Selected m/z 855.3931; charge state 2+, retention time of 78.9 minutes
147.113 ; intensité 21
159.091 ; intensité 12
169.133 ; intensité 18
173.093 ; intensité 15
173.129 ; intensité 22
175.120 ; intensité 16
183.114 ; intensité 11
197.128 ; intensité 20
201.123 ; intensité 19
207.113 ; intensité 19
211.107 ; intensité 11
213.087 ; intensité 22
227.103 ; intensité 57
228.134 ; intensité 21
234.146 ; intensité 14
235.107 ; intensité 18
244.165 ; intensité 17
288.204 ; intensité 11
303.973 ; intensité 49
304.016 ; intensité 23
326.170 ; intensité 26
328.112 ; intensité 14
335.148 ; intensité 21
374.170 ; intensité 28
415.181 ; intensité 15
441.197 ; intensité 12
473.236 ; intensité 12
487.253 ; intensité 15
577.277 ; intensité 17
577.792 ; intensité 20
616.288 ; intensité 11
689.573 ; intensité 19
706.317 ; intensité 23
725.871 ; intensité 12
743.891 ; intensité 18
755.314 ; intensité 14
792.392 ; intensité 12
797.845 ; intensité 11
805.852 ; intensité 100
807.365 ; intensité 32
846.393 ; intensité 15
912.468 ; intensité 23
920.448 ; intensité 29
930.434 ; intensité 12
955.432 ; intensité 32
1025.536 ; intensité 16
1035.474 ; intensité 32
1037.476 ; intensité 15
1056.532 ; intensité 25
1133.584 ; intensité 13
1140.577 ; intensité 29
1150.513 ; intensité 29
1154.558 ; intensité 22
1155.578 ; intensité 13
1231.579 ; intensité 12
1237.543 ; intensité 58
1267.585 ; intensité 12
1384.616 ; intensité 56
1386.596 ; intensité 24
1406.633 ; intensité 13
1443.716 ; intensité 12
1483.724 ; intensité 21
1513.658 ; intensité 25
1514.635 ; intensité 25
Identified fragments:
169.133	a2
175.120	y1
197.128	b2
326.170	b3
335.148	y2
374.170	internal-PEF
473.236	b4
577.277	y4
706.317	y5
805.852	y13++
807.365	y6
846.393	precursor-H2O++
920.448	y7
1035.474	y8
1150.513	y9
1237.543	y10
1384.616	y11
1513.658	y12
Candidate: VPEFSDDLTELEC[Carbamidomethyl]R (90%)
PTMs: carbamidomethylation on C13
Molecular formula: C72H112N18O28S
Monoisotopic mass: 1708.7614 Da
Matched intensity: 39%
Bonds covered: 12 of 13
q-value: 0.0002
Source protein: Prostaglandin F2 receptor negative regulator (PTGFRN, F1MT41)
Location: 417-430
Order not shown by the fragments: L11-E12

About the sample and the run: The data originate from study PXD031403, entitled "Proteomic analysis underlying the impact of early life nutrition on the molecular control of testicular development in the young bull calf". Origin (species): Bos taurus. Experimental condition: material: testes parenchyma. Protease: trypsin. For these measurements the instrument was Q Exactive and fragmentation was done by HCD.